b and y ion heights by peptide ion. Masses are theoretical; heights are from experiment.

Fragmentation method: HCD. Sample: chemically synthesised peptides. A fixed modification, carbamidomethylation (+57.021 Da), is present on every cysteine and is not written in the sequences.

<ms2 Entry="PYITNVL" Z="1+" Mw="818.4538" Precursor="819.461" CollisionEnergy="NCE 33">
<mz_array>231.170 261.123 374.207 475.255 589.298 688.366</mz_array>
<intensity_array>4 100 27 14 14 15</intensity_array>
<ann>"y2+" "b2+" "b3+" "b4+" "b5+" "b6+"</ann>
</ms2>

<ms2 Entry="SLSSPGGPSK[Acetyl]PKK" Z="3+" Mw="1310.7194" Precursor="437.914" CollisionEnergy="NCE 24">
<mz_array>147.113 201.123 288.155 363.729 372.261 392.240 420.751 469.277 512.793 556.309 612.851 726.451 783.472 840.494 937.547</mz_array>
<intensity_array>2 18 2 1 3 2 3 100 16 70 2 3 2 4 5</intensity_array>
<ann>"y1+" "b2+" "b3+" "y6++" "y3+" "y7++" "y8++" "y9++" "y10++" "y11++" "y12++" "y6+" "y7+" "y8+" "y9+"</ann>
</ms2>

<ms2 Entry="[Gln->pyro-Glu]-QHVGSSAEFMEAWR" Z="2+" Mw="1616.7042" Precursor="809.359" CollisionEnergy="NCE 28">
<mz_array>175.119 249.098 348.167 361.198 405.188 432.235 492.220 561.278 579.252 650.289 685.314 692.318 779.332 839.387 926.400 968.429 1039.467 1057.441 1126.499 1186.483 1213.531 1257.521 1270.552 1369.620</mz_array>
<intensity_array>11 100 44 8 24 14 17 13 4 4 3 15 14 20 7 19 19 4 27 4 16 3 54 17</intensity_array>
<ann>"y1+" "b2+" "b3+" "y2+" "b4+" "y3+" "b5+" "y4+" "b6+" "b7+" "y12++" "y5+" "b8+" "y6+" "b9+" "y7+" "y8+" "b10+" "y9+" "b11+" "y10+" "b12+" "y11+" "y12+"</ann>
</ms2>

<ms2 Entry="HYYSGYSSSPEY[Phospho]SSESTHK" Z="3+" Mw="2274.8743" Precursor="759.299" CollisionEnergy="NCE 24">
<mz_array>284.172 301.130 429.674 464.193 472.251 509.698 601.294 608.246 622.745 666.261 688.326 709.777 753.293 771.310 775.358 858.342 906.852 945.374 988.383 1018.388 1032.406 1069.915 1244.483</mz_array>
<intensity_array>1 9 2 5 2 2 1 2 100 16 2 2 33 6 6 6 6 5 28 2 25 9 18</intensity_array>
<ann>"y2+" "b2+" "b7++" "b3+" "y4+" "y8++" "y5+" "b5+" "y10++" "y11++" "y6+" "y12++" "y13++" "b6+" "y7+" "b7+" "y16++" "b8+" "y17++" "y8+" "b9+" "y18++" "y10+"</ann>
</ms2>

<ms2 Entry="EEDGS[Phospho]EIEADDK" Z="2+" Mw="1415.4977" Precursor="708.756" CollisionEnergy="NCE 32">
<mz_array>147.113 259.092 262.140 377.167 448.204 577.246 690.330 819.373 1158.420</mz_array>
<intensity_array>35 26 78 28 69 100 54 16 9</intensity_array>
<ann>"y1+" "b2+" "y2+" "y3+" "y4+" "y5+" "y6+" "y7+" "y10+"</ann>
</ms2>

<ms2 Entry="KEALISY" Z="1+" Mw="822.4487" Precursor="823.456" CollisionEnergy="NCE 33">
<mz_array>182.081 258.145 269.113 329.182 382.197 442.266 555.350 642.382</mz_array>
<intensity_array>6 42 16 31 7 91 100 23</intensity_array>
<ann>"y1+" "b2+" "y2+" "b3+" "y3+" "b4+" "b5+" "b6+"</ann>
</ms2>